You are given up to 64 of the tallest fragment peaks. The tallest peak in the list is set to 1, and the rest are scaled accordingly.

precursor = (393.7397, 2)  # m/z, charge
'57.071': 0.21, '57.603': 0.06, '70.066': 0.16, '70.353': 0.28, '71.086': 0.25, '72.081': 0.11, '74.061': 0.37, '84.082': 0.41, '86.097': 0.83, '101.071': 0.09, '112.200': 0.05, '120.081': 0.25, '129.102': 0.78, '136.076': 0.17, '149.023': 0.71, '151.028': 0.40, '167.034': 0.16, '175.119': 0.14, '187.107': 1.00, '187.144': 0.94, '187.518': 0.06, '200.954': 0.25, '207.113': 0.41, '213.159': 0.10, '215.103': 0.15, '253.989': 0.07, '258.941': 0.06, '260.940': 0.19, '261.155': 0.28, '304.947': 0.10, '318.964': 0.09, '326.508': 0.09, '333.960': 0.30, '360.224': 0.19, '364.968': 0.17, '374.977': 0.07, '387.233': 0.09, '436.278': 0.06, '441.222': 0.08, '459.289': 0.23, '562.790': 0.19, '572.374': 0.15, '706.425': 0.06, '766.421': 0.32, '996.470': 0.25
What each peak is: {"V immonium": 72.081, "K-NH3 immonium": 84.082, "L/I immonium": 86.097, "y1-H2O": 129.102, "a2": 187.107, "b2": 215.103, "y2": 261.155, "y3": 360.224, "y4": 459.289, "y5": 572.374}
Assignment: DVIVVNK [strong, 95%]
PTMs: none; Matched intensity: 36%; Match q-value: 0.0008

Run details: Derived from Flavobacterium johnsoniae. Cleaved with trypsin. Instrument for these spectra: Q Exactive Plus. Fragment m/z values are singly charged equivalents where a charge could be assigned, and as recorded otherwise.